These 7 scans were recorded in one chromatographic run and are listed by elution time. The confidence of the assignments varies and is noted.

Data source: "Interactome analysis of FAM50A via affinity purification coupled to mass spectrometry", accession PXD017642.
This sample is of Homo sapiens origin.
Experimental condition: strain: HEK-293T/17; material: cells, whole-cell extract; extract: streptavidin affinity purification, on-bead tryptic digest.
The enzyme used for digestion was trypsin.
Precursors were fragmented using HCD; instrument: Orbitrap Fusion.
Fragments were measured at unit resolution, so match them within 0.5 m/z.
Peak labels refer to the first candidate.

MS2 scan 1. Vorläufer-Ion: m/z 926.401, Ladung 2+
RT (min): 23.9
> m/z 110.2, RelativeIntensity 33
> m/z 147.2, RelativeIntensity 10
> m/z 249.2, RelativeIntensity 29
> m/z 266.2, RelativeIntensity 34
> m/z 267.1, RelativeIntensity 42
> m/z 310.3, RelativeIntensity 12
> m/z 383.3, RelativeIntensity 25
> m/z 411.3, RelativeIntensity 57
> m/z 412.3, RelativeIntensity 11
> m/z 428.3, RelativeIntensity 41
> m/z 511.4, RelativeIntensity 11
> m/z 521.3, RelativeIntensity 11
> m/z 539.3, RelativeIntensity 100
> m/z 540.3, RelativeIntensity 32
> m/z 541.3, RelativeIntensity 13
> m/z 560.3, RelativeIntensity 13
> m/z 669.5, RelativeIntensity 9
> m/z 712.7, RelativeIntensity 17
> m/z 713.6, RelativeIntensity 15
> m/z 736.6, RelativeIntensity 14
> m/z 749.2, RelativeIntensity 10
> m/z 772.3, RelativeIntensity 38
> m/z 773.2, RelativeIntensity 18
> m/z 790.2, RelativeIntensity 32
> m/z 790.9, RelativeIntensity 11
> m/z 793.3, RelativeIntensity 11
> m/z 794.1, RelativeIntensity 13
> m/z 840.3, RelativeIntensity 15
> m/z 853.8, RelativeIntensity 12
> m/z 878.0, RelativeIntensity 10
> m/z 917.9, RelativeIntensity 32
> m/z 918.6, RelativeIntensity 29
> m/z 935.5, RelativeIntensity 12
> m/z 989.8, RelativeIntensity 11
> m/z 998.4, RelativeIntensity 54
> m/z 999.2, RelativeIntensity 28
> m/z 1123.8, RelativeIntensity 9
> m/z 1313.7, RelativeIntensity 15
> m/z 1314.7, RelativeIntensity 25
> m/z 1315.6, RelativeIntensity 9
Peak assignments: y2 (310.3) | y6 (669.5) | y7 (772.3) | y8 (935.5) | y12 (1313.7) | y14++ (790.2) | b4 (411.3) | b5 (539.3) | b14++ (736.6) | b5-H2O (521.3) | a4 (383.3) | a5 (511.4) | y1 or a2 (147.2) | parent-H2O++ (917.9) | imm. H (110.2) | b4 iso1 (412.3) | b5 iso1 (540.3) | y7 iso1 (773.2)
Possible identities:
* SSVHQPGSHYCQGCAYK: 90%

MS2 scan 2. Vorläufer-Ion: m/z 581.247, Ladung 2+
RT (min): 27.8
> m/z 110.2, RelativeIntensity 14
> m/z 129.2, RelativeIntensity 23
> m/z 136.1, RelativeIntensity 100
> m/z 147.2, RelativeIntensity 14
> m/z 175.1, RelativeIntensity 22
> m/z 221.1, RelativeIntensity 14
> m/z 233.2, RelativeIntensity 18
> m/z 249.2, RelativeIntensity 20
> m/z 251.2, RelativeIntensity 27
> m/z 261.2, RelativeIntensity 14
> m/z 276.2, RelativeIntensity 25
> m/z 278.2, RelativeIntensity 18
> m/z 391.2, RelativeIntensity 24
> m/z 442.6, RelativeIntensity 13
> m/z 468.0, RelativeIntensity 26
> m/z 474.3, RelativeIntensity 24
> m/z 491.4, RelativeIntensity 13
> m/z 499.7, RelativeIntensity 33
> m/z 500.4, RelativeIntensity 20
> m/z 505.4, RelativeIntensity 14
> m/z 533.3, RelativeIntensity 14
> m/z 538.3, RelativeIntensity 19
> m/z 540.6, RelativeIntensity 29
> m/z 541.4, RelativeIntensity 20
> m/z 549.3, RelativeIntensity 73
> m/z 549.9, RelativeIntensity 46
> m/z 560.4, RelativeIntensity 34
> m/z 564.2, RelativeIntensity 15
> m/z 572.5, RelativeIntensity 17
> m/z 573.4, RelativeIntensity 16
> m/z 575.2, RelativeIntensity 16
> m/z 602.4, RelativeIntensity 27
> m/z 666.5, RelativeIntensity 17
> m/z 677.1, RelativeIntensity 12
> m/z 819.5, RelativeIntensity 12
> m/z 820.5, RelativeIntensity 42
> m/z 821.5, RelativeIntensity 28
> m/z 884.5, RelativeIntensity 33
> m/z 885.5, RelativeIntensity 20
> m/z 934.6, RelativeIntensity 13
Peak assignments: y1 (175.1) | y3 (391.2) | y4 (538.3) | y5 (666.5) | y7 (884.5) | y8++ (499.7) | y2-NH3 or b2-NH3 (261.2) | y2 or b2 (278.2) | parent-H2O++ (572.5) | y7 iso1 (885.5)
Possible identities:
* YNCDKM[+15.9949]ICR: 90%

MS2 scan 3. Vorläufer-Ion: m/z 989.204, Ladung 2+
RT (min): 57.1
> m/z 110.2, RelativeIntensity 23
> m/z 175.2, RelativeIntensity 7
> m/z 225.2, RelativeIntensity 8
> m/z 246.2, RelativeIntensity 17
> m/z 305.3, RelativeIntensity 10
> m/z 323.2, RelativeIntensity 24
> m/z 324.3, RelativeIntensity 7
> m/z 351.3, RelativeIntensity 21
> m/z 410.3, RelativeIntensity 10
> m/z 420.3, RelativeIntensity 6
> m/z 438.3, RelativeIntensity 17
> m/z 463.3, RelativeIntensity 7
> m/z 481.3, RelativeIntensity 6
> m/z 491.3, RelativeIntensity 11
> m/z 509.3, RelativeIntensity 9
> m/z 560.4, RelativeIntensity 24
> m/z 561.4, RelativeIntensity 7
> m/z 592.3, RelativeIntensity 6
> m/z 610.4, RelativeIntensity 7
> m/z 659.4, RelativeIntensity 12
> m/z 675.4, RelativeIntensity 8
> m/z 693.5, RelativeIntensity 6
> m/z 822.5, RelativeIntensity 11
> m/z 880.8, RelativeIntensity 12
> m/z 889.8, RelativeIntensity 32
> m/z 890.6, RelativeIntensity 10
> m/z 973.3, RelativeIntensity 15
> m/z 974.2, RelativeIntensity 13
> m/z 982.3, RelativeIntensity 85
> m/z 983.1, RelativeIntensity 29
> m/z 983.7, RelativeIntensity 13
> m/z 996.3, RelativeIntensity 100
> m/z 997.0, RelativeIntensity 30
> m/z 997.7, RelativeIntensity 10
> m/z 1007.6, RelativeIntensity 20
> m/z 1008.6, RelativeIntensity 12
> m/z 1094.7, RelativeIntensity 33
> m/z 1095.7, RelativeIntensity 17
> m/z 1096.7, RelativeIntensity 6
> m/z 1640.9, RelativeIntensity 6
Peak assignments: none made
Possible identities: unassigned

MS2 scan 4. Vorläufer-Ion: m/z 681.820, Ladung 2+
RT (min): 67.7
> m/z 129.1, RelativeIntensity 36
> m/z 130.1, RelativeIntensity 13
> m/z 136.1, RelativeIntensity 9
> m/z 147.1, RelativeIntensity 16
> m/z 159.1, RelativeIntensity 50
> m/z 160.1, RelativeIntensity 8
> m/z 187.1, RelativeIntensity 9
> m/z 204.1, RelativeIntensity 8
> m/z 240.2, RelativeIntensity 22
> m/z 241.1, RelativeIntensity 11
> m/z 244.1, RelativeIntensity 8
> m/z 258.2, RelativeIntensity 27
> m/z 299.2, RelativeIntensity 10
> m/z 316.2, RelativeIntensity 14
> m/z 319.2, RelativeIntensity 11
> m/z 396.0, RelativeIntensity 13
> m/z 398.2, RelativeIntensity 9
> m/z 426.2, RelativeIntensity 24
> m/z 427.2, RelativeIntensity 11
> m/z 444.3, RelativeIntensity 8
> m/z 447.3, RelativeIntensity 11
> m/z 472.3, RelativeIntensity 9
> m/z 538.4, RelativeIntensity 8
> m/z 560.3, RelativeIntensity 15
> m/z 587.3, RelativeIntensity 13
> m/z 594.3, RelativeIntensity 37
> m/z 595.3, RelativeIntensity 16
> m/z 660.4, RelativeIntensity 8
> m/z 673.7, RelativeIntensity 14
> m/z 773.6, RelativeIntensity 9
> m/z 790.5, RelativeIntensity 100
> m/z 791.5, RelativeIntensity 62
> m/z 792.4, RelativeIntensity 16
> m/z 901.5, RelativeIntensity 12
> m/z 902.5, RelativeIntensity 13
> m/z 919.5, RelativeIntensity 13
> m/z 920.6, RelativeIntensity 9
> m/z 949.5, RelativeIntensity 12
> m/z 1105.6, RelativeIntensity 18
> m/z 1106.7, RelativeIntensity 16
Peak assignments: none made
Possible identities: unknown

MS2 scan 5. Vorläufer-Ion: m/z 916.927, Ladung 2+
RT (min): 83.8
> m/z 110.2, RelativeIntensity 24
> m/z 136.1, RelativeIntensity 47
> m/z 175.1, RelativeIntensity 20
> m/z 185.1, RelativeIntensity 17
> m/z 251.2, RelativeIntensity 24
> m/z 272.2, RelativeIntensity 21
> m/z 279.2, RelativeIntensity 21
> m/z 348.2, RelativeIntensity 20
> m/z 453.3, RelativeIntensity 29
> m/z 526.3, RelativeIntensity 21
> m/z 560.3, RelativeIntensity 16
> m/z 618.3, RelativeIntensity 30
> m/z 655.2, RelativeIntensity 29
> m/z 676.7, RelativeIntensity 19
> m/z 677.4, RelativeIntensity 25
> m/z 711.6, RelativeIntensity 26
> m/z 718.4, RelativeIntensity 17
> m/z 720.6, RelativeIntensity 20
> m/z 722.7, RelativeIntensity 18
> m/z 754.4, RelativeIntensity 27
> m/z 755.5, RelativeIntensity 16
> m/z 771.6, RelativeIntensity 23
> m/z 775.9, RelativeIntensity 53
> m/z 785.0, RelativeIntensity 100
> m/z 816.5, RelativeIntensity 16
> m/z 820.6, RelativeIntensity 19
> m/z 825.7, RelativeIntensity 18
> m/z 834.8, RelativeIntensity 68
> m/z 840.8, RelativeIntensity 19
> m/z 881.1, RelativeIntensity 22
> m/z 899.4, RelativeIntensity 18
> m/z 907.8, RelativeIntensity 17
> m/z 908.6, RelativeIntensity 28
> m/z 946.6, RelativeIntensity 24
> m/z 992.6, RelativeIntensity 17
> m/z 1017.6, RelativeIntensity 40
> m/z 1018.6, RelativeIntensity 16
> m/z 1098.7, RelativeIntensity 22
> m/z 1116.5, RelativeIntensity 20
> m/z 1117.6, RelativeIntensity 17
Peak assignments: none made
Possible identities: no confident match

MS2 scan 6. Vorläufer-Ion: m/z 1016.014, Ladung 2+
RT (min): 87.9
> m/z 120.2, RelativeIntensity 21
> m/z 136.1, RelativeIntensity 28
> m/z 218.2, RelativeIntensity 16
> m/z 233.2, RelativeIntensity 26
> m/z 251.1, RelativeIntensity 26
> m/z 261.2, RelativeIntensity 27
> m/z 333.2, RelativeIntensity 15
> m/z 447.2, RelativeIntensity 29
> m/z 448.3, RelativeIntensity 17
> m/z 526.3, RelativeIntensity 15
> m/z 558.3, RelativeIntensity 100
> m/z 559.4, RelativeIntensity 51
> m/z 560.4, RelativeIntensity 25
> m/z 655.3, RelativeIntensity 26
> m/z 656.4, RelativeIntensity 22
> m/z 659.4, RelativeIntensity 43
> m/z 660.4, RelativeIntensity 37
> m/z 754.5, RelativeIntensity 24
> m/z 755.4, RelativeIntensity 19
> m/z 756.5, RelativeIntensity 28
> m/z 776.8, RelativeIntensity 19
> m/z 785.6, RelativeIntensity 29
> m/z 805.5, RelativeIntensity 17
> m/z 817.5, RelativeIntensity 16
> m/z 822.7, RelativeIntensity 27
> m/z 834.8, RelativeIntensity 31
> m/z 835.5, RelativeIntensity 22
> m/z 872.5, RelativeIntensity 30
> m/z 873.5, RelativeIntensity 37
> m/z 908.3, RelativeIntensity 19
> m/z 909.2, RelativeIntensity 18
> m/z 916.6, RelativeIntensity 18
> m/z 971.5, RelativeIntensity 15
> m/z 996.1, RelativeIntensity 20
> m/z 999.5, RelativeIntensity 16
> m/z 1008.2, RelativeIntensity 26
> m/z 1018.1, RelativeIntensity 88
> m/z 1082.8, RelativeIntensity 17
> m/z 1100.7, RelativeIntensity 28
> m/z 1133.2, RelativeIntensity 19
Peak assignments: none made
Possible identities: none found

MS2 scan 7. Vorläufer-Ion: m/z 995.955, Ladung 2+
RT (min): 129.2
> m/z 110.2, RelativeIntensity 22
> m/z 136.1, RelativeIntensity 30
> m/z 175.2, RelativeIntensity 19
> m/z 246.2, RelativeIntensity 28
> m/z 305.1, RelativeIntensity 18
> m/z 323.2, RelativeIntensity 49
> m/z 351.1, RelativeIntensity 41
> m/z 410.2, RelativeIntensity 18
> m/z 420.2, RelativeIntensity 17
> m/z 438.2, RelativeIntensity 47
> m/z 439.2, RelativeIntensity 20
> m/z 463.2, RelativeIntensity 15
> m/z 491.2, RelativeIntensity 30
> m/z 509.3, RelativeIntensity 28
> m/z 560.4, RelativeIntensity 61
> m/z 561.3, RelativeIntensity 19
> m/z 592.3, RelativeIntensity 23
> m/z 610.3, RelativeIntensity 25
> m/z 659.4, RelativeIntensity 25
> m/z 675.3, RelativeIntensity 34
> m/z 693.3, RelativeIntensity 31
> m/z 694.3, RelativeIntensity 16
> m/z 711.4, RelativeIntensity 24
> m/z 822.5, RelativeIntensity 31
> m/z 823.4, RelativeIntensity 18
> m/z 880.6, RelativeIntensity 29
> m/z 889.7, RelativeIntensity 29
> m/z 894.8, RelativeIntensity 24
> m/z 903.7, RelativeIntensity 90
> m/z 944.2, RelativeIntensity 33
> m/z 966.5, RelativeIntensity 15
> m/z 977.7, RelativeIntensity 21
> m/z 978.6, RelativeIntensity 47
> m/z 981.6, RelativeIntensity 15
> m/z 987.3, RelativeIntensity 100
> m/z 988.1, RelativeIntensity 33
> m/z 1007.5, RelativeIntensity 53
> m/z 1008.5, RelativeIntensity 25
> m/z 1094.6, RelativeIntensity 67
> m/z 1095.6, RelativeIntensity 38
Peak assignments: none made
Possible identities: no confident match